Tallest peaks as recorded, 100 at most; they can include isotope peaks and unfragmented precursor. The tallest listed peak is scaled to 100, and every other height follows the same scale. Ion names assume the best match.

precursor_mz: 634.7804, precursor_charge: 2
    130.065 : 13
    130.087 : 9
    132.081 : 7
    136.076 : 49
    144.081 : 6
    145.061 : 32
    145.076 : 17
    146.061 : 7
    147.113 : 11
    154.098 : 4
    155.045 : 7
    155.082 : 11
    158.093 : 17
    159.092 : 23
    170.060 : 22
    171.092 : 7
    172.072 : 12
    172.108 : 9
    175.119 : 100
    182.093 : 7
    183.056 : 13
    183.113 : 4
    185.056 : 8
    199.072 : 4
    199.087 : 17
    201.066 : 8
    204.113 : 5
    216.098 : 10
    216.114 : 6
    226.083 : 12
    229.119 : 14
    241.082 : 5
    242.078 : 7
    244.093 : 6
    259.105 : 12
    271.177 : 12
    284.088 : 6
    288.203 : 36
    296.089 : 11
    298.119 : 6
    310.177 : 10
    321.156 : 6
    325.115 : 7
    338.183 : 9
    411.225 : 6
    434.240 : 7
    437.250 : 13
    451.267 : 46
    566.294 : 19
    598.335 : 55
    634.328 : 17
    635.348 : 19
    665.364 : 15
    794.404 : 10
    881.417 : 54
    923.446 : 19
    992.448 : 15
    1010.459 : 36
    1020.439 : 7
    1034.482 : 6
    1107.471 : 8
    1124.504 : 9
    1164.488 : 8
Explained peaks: 175.119 -> y1, 288.203 -> y2, 451.267 -> y3, 598.335 -> y4, 881.417 -> y7, 1010.459 -> y8, 1124.504 -> y9, 145.061 -> b2, 259.105 -> b3, 158.093 -> y1-NH3, 271.177 -> y2-NH3, 434.240 -> y3-NH3, 992.448 -> y8-H2O, 1107.471 -> y9-NH3, 1164.488 -> y10-NH3, 242.078 -> b3-NH3, 155.045 -> internal-N(-nh3)G, 172.072 -> internal-GN, 216.098 -> internal-NE-CO, 226.083 -> internal-NE-H2O, 244.093 -> internal-NE, 284.088 -> internal-EN(-nh3)G, 136.076 -> immonium Y
Candidate: SGNEN(-nh3)GEFYLR (0.70)
Precursor neutral mass: 1267.546 Da

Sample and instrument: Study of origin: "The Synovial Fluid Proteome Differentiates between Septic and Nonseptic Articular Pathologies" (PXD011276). Origin (species): Equus caballus. Recorded for this sample: material: synovial fluid; health: osteochondrosis; extract: ProteoMiner low-abundance protein enrichment, on-bead tryptic digest. The sample was digested using trypsin. MS/MS acquired on Q Exactive.